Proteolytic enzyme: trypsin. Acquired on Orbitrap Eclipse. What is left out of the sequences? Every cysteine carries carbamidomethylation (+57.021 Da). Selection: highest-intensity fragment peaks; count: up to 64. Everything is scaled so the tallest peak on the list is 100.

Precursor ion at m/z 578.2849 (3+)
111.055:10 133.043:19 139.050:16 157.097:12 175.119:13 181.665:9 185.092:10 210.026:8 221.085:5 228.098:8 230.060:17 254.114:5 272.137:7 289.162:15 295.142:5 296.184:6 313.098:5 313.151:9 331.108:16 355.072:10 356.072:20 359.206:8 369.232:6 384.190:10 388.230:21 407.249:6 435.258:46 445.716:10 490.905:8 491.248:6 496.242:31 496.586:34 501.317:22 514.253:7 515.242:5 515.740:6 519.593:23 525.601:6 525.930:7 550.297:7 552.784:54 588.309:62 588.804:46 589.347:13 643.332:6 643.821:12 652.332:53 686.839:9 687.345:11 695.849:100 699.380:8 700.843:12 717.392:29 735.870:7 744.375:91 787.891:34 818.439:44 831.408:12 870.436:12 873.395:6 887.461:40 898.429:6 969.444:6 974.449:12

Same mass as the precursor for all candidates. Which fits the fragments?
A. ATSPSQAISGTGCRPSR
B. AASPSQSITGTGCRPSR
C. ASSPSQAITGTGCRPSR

C, ASSPSQAITGTGCRPSR. Matches (b and y ions) = 4 for A, 6 for B and 10 for C.

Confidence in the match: very strong
Fragment annotation: y13(2+) 695.849 | y14(2+) 744.375 | y10(2+) 552.784 | y12(2+) 652.332 | y15(2+) 787.891 | y14(3+) 496.586 | y9(2+) 496.242 | immonium C(cam) 133.043 | y1 175.119 | y12-17(2+) 643.821 | y16(2+) 831.408 | y9-17 974.449 | internal-SP-28 157.097 | y13-18(2+) iso1 687.345 | y8(2+) 445.716 | internal-PSQA 384.190 | internal-SP 185.092 | internal-PSQ 313.151 | y13-18(2+) 686.839 | b3-18 228.098 | y3 359.206 | y12-18(2+) 643.332 | y8-17 873.395 | internal-PSQ-18 295.142